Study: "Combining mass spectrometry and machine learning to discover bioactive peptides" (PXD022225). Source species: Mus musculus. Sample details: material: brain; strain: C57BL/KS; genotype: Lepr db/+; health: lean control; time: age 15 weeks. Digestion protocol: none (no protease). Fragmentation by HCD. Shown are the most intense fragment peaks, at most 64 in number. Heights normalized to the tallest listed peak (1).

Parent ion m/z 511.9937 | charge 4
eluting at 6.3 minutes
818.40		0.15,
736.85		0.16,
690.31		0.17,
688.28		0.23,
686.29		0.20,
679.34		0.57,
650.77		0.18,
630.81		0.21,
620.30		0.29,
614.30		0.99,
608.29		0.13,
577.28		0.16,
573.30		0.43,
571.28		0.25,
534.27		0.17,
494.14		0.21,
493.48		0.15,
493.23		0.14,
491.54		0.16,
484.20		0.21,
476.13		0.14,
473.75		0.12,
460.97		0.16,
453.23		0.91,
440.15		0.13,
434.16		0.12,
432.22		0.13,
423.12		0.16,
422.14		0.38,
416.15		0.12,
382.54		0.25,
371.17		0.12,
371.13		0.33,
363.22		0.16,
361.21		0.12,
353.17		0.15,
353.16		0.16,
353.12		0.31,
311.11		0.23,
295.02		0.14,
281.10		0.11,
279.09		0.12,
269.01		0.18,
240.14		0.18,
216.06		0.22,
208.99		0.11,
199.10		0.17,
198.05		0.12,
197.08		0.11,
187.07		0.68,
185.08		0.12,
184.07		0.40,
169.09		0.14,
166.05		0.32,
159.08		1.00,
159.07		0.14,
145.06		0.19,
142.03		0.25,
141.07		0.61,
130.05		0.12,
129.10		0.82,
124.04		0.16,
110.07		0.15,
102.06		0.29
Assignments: imm(E) = 102.06; y1-17 = 130.05; a2 = 159.08; b2 = 187.07; y9^3+ = 382.54; y3 = 432.22; y11^3+ = 453.23; y7^2+ = 473.75; y13^3+ = 534.27; y9^2+ = 573.30; y14^3+ = 577.28; y15^3+ = 620.30; y10^2+ = 630.81; y11^2+ = 679.34; b6 = 688.28; y5 = 690.31; y12^2+ = 736.85; y6 = 818.40
Proposed peptides:
#1 GEEEKDPDAQKKEEERQ (0.99)
Precursor mass error: +5.5 ppm | Share of listed intensity explained: 37% | Bonds covered: 11 of 16 | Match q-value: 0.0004 | From protein: Complexin-2 (Cplx2, P84086) | Species: Mus musculus | Measured neutral mass: 2043.946 Da